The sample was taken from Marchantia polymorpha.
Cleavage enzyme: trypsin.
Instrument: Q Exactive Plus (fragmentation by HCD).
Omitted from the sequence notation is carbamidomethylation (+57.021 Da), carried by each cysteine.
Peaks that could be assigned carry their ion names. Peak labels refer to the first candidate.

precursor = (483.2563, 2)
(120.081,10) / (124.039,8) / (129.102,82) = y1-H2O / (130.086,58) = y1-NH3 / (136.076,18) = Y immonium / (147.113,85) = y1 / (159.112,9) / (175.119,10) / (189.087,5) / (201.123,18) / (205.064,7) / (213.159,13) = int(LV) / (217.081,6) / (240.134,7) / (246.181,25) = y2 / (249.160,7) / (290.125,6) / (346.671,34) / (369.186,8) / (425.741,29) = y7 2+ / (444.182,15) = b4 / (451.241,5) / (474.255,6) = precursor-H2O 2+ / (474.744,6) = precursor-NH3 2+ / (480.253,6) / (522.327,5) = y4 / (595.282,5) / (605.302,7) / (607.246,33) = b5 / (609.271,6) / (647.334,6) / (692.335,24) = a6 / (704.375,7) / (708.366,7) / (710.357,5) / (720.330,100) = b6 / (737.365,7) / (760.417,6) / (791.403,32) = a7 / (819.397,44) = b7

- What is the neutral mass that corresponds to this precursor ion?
  Applying (m/z − 1.00728) × 2 yields 964.498 Da.

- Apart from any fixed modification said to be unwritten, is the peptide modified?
  No, none.

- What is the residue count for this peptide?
  Length: 8 residues.

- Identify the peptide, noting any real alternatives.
  DGRDYLVK (very strong, 99%)